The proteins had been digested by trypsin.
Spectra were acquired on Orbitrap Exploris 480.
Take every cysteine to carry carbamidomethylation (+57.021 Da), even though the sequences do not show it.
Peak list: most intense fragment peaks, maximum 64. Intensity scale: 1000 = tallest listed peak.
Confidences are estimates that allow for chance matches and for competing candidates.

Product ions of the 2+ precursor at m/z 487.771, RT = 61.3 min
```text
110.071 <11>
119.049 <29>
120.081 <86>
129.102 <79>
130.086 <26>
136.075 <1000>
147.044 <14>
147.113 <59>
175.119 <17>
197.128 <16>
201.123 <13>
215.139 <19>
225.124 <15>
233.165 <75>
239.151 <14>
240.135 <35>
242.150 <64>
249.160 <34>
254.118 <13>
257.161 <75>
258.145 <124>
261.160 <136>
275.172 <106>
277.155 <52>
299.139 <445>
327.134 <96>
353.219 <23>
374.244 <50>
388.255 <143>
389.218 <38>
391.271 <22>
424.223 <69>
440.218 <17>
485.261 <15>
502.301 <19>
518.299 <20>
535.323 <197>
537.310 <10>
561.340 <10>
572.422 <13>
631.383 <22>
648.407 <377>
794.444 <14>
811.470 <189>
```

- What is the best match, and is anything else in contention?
    YYLFLQK	99%

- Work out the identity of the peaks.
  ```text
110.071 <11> ?
119.049 <29> ?
120.081 <86> F immonium
129.102 <79> y(1)-H2O
130.086 <26> y(1)-NH3
136.075 <1000> Y immonium
147.044 <14> ?
147.113 <59> y(1)
175.119 <17> ?
197.128 <16> ?
201.123 <13> ?
215.139 <19> ?
225.124 <15> ?
233.165 <75> internal-LF-CO
239.151 <14> ?
240.135 <35> ?
242.150 <64> internal-LQ
249.160 <34> internal-YL-CO
254.118 <13> ?
257.161 <75> y(2)-H2O
258.145 <124> y(2)-NH3
261.160 <136> internal-LF
275.172 <106> y(2)
277.155 <52> internal-YL
299.139 <445> a(2)
327.134 <96> b(2)
353.219 <23> ?
374.244 <50> internal-LFL
388.255 <143> y(3)
389.218 <38> internal-FLQ
391.271 <22> ?
424.223 <69> internal-YLF
440.218 <17> b(3)
485.261 <15> ?
502.301 <19> internal-LFLQ
518.299 <20> y(4)-NH3
535.323 <197> y(4)
537.310 <10> internal-YLFL
561.340 <10> ?
572.422 <13> ?
631.383 <22> y(5)-NH3
648.407 <377> y(5)
794.444 <14> y(6)-NH3
811.470 <189> y(6)
```

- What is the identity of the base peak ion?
  For m/z 136.075, the assignment is Y immonium: the immonium ion of tyrosine.

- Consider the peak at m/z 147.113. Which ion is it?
  The m/z 147.113 peak is y(1), meaning the last residue (K), charge 1+.

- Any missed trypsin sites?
  No site was missed.

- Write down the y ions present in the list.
  y1, y2, y3, y4, y5 and y6.